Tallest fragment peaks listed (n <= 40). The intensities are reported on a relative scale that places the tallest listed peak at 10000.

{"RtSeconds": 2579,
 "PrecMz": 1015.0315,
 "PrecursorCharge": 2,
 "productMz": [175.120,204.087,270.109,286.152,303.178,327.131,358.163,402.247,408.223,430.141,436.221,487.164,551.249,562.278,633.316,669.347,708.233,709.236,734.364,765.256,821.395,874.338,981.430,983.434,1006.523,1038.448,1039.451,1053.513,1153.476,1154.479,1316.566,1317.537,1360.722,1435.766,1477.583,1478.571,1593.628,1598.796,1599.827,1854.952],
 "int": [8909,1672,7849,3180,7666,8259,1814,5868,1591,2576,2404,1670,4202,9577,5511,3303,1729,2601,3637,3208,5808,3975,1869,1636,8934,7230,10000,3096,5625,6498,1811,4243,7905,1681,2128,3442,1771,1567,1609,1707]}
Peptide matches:
1) NGNNLRPASEVVALYQQR (90%)
PTMs: none | Mass error: -0.8 ppm | Cleavages seen: 5 of 17 | Measured neutral mass: 2028.048 Da | Order taken from the database: N1-R6, P7-E10, V11-L14, Y15-Q16
Ions assigned: 175.120 [y1+] | 286.152 [y2-NH3+] | 303.178 [y2+] | 669.347 [b6+] | 1006.523 [precursor-NH3++] | 1053.513 [b10+] | 1360.722 [y12+] | 1435.766 [b14+] | 1854.952 [b17+]

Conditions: Sample conditions: organism: Arabidopsis thaliana; strain: Columbia; material: submerged culture medium; genotype: wild type; medium: B5 liquid medium with 1% sucrose; extract: Lys-C/trypsin digest. Proteolysis was carried out with trypsin. MS/MS on Q Exactive, fragmentation by HCD.